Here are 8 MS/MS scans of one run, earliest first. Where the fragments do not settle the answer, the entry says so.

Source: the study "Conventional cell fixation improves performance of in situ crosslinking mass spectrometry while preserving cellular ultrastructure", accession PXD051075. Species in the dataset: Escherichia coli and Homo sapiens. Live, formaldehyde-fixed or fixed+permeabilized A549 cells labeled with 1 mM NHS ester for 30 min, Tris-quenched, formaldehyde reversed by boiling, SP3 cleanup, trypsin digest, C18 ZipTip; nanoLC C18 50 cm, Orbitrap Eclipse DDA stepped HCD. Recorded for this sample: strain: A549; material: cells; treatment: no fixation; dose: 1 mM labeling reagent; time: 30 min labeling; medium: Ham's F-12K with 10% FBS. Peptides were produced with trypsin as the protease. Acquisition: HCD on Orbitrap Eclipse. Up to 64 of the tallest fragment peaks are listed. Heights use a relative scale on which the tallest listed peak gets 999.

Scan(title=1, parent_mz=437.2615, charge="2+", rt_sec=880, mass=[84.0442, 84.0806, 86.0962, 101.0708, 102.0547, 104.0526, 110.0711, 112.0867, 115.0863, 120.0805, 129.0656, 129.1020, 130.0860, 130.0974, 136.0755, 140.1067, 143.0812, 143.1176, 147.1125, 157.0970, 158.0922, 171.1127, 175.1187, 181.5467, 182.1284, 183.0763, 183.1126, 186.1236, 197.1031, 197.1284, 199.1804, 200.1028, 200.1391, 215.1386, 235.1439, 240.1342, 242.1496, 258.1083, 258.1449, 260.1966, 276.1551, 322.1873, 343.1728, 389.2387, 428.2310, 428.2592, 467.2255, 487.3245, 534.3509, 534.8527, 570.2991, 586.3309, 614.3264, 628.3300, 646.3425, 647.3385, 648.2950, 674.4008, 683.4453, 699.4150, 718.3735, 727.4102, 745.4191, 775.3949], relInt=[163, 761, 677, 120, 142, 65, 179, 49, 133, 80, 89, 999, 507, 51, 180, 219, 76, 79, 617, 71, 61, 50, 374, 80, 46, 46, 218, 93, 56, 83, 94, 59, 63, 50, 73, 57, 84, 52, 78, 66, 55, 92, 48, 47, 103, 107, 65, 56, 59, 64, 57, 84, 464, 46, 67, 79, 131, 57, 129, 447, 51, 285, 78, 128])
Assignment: GRELTGLK
Certainty: 0.90
Annotation: immonium E-18 84.0442; immonium K-17 84.0806; immonium L/I 86.0962; immonium E 102.0547; immonium R-17 112.0867; y1-18 129.1020; y1-17 130.0860; y1 147.1125; b2-17 197.1031; y2 260.1966; y6-17^2 322.1873; b3 343.1728; parent-18^2 428.2592; a6 586.3309; b6 614.3264; a7 699.4150; b7 727.4102

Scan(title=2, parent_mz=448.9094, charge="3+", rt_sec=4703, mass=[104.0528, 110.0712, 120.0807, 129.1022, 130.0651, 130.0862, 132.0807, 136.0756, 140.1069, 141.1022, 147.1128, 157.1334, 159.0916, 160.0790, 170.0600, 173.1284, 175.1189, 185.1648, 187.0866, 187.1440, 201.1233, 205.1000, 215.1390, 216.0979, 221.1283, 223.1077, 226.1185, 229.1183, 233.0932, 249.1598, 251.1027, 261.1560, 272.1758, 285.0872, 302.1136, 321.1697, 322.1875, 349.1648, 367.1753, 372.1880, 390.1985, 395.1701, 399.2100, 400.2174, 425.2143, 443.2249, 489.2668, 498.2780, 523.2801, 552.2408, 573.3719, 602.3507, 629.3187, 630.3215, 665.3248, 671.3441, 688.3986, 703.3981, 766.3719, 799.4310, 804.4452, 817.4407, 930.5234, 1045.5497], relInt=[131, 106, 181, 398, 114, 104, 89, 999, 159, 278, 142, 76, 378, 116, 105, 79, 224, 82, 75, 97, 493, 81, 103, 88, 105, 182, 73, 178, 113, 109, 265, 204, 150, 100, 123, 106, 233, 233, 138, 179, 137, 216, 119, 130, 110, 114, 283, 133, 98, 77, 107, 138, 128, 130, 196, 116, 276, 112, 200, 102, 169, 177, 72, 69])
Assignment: LWDIGGQPRFR
Certainty: 0.50
Other possibilities: IWDIGGQPRFR 0.50
Annotation (top candidate): immonium F 120.0807; immonium W 159.0916; y1 175.1189; a2 272.1758; y2 322.1875; y9^2 523.2801; y5 703.3981; y7 817.4407; y8 930.5234; y9 1045.5497
Likely interfering peptide: AGVNTVTTLVENK (3+, m/z 449.25): y1 147.1128; y2 261.1560; y3 390.1985; b5 443.2249; y4 489.2668; y5 602.3507; y7 804.4452

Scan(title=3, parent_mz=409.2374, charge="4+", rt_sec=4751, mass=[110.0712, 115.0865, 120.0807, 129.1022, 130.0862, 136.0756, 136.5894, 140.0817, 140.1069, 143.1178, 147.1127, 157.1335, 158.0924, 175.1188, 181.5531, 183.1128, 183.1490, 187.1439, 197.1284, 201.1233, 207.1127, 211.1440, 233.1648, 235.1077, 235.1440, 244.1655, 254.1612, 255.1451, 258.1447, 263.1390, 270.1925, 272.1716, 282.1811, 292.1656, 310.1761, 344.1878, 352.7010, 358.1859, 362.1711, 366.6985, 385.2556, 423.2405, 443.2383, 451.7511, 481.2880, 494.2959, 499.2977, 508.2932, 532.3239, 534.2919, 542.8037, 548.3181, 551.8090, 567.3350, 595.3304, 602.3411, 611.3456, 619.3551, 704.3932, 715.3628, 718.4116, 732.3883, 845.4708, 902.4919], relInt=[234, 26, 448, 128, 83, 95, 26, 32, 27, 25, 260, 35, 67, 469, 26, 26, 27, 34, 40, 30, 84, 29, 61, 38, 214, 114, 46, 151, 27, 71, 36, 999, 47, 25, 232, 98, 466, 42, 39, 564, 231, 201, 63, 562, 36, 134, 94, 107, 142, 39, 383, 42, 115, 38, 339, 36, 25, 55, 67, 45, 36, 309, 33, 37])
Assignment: RLPNNHIGISFIPR
Certainty: 0.99
Annotation: immonium H 110.0712; immonium F 120.0807; y2^2 136.5894; y1-17 158.0924; y1 175.1188; internal IS-18 183.1128; internal LP-28 183.1490; internal IS 201.1233; internal SF-28 207.1127; internal LP 211.1440; internal SF 235.1077; y2-18 254.1612; y2-17 255.1451; internal GIS 258.1447; b2 270.1925; y2 272.1716; b6-17^2 358.1859; b6^2 366.6985; y3 385.2556; b7^2 423.2405; b8-17^2 443.2383; b8^2 451.7511; b4 481.2880; b9^2 508.2932; y4 532.3239; b10-18^2 542.8037; b10^2 551.8090; a5 567.3350; b5 595.3304; y5 619.3551; a6 704.3932; b6-17 715.3628; b6 732.3883; b7 845.4708; b8 902.4919

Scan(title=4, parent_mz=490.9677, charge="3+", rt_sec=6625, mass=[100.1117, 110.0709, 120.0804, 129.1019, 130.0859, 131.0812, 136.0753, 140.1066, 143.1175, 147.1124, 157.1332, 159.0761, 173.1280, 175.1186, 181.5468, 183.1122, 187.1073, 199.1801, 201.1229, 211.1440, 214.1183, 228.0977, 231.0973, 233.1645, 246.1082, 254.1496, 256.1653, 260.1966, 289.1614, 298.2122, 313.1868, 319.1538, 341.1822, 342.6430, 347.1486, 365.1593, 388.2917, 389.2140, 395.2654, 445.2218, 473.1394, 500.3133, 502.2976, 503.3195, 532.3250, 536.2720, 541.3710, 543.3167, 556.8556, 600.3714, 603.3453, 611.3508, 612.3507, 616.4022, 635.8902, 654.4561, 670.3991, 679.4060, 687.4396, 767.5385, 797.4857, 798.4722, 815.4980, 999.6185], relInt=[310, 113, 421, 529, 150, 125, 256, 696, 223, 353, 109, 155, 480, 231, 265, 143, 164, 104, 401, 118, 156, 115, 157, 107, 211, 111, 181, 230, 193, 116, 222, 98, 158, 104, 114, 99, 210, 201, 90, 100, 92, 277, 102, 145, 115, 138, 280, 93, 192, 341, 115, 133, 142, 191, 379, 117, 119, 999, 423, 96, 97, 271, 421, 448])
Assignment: ASLLKVDQEVKLK
Certainty: 0.90
Annotation: y1-18 129.1019; y1-17 130.0859; a2 131.0812; y1 147.1124; b2 159.0761; b3-18 254.1496; y2 260.1966; y3 388.2917; y10^2 600.3714; y5 616.4022

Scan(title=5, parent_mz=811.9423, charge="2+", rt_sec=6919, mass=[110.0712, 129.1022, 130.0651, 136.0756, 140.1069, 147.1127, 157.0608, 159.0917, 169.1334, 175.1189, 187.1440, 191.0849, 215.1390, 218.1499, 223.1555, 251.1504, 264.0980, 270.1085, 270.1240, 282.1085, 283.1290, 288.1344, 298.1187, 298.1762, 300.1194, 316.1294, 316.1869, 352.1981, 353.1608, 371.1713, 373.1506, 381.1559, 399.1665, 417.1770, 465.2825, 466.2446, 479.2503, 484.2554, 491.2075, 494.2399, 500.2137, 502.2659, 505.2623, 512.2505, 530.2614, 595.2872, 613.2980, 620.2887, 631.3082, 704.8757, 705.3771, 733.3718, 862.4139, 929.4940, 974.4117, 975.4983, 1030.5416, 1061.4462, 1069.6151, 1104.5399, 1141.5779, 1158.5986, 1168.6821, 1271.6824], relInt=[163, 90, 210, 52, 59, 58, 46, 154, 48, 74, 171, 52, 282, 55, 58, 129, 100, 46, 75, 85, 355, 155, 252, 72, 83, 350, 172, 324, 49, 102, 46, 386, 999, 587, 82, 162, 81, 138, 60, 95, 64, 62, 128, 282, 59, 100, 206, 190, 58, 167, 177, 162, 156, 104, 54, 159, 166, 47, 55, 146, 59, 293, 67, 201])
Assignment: TLHLQTGNLLNWGR
Certainty: 0.90
Annotation: immonium H 110.0712; immonium W 159.0917; y1 175.1189; a2 187.1440; b2 215.1390; b3 352.1981; b4 465.2825; y12^2 704.8757; y12^2+i 705.3771; y8 929.4940; y9 1030.5416; y10-17 1141.5779; y10 1158.5986; y11 1271.6824

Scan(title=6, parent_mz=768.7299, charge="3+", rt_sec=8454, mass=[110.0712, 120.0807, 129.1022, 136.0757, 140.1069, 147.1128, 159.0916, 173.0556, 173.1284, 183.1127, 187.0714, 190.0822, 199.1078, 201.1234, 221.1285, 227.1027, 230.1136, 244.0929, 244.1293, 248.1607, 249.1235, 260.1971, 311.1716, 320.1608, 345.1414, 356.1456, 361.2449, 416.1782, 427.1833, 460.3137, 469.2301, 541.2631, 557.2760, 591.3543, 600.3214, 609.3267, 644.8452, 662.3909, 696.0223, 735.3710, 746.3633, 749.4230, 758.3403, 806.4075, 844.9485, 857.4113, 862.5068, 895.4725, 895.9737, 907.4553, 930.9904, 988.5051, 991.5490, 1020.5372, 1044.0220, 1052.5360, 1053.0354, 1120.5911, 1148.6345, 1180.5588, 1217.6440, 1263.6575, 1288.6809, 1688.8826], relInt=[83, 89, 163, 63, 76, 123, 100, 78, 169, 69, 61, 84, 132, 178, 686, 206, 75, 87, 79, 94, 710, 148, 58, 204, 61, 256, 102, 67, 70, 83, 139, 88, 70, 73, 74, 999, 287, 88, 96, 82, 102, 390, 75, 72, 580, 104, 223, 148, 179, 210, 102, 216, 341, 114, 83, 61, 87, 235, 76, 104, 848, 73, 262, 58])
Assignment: VTQDATPGSALDKITASLC[+57.0215]DLK
Certainty: 0.99
Annotation: y1-18 129.1022; y1 147.1128; a2 173.1284; b2-18 183.1127; b2 201.1234; y2 260.1971; b3-18 311.1716; internal TQD 345.1414; internal TQDA 416.1782; b4-17 427.1833; internal PGSALD 541.2631; y6 735.3710; y7 806.4075; y16^2 844.9485; y17^2 895.4725; y17^2+i 895.9737; y8 907.4553; y18^2 930.9904; y19^2 988.5051; y9 1020.5372; y20-17^2 1044.0220; y20^2 1052.5360; y20^2+i 1053.0354; y10 1148.6345; y11 1263.6575; y16 1688.8826
Likely interfering peptide: TFAPEEISAMVLTK (2+, m/z 768.90): y2 248.1607; b2 249.1235; b3 320.1608; y3 361.2449; y4 460.3137; y5 591.3543; y6 662.3909; y7 749.4230; y8 862.5068; y9 991.5490; y10 1120.5911; y11 1217.6440; y12 1288.6809

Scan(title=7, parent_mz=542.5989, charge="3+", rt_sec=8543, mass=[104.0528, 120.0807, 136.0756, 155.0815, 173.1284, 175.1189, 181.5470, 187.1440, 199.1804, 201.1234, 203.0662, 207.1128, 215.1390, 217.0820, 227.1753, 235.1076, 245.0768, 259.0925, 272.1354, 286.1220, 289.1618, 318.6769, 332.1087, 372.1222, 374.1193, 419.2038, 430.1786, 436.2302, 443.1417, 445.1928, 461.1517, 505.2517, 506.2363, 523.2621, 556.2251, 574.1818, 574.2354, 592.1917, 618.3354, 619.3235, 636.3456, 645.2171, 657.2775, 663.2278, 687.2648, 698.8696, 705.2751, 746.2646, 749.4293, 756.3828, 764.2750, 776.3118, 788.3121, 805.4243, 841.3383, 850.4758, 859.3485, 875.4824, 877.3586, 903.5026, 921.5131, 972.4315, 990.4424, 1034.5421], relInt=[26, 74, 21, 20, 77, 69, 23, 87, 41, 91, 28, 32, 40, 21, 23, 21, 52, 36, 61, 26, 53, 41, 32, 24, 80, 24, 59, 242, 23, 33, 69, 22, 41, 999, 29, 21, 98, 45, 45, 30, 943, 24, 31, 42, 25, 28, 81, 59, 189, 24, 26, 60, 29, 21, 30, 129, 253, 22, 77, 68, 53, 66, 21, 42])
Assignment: LSDEEMATILSFNR
Certainty: 0.99
Annotation: immonium M 104.0528; immonium F 120.0807; a2 173.1284; y1 175.1189; internal TI-28 187.1440; internal IL-28 199.1804; b2 201.1234; internal SD 203.0662; internal SF-28 207.1128; internal TI 215.1390; internal DE-28 217.0820; internal IL 227.1753; internal SF 235.1076; internal DE 245.0768; internal EE 259.0925; y2-17 272.1354; y2 289.1618; y5^2 318.6769; internal SDE 332.1087; internal DEE 374.1193; y3-17 419.2038; y3 436.2302; b4 445.1928; internal SDEE 461.1517; y4-18 505.2517; y4-17 506.2363; y4 523.2621; b5-18 556.2251; b5 574.2354; y5-18 618.3354; y5-17 619.3235; y5 636.3456; b6-18 687.2648; b6 705.2751; y6 749.4293; b7 776.3118; y7 850.4758; b8-18 859.3485; b8 877.3586; y8-18 903.5026; y8 921.5131; b9-18 972.4315; b9 990.4424; y9-18 1034.5421

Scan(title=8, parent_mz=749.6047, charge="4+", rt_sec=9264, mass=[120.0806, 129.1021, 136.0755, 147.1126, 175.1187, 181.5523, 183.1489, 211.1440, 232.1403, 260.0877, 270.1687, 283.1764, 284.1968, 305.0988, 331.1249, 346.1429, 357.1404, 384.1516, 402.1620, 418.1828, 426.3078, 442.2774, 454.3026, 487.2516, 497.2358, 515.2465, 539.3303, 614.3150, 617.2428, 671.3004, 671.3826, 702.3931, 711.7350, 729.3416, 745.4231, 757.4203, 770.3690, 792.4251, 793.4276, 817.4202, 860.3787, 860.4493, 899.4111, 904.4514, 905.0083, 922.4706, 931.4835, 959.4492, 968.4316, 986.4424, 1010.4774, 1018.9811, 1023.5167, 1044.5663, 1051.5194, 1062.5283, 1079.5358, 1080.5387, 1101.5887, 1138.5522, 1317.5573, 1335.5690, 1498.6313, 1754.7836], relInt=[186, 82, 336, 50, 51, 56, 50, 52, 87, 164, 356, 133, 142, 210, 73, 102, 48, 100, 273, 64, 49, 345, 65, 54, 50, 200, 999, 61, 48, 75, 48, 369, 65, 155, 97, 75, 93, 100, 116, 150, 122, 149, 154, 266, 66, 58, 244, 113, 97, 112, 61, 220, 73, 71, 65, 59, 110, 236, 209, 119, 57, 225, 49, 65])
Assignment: SGDAAIVDMVPGKPMC[+57.0215]VESFSDYPPLGR
Certainty: 0.99
Annotation: immonium F 120.0806; immonium Y 136.0755; y1 175.1187; internal PL-28 183.1489; internal PL 211.1440; y2 232.1403; b3 260.0877; y5^2 270.1687; internal PGK 283.1764; internal AIV 284.1968; b4 331.1249; internal VDM 346.1429; b5-18 384.1516; b5 402.1620; y4 442.2774; a6 487.2516; b6-18 497.2358; b6 515.2465; y5 539.3303; b7 614.3150; internal PMC[+57.0215]VE 617.2428; internal PGKPMC[+57.0215] 671.3004; y6 702.3931; b8 729.3416; y7 817.4202; b9 860.3787; y8 904.4514; b10 959.4492; y18-17^2 1010.4774; y18^2 1018.9811; y9 1051.5194; y10 1138.5522; y15 1754.7836